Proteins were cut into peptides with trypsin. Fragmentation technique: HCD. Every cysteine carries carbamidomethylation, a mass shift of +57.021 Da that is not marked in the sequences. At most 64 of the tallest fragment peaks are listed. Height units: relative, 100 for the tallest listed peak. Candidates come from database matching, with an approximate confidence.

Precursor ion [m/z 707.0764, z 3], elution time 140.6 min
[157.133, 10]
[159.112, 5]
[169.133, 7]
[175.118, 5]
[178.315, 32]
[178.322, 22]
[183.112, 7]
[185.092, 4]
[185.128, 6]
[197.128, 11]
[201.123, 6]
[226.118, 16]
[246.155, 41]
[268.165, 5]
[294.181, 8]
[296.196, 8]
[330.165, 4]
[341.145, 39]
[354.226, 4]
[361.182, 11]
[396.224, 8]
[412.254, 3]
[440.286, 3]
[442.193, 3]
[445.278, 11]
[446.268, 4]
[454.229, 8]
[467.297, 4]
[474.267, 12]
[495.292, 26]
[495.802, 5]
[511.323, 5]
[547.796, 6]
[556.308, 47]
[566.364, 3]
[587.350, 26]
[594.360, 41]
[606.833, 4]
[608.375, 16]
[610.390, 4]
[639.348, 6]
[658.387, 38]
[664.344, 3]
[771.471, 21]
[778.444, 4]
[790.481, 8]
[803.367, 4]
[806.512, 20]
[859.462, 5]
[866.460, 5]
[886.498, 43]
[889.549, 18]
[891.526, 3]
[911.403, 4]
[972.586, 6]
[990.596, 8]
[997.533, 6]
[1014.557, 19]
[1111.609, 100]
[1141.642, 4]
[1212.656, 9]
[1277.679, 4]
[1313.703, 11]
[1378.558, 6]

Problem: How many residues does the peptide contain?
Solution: A total of 21 residues.

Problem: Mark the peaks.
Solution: 175.118 [y1], 246.155 [y2], 361.182 [y3], 474.267 [y4], 587.350 [y5], 294.181 [y5^2], 658.387 [y6], 771.471 [y7], 886.498 [y8], 1014.557 [y9], 1111.609 [y10], 556.308 [y10^2], 1212.656 [y11], 606.833 [y11^2], 1313.703 [y12], 197.128 [b2], 296.196 [b3], 495.292 [b6], 594.360 [b7], 806.512 [b9], 997.533 [y9-NH3], 547.796 [y10-NH3^2], 889.549 [b10-H2O], 990.596 [b11-H2O], 169.133 [a2], 467.297 [a6], 566.364 [a7], 157.133 [LA-CO internal], 183.112 [VT-H2O internal], 185.128 [LA internal], 201.123 [VT internal], 226.118 [PQ internal], 268.165 [PVA internal], 341.145 [PQD internal], 396.224 [PVAGA internal], 442.193 [TPQD internal], 454.229 [PQDL internal]

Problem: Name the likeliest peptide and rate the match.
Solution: VPVAGAVIVTTPQDLALLDAR
How sure: confident, 99%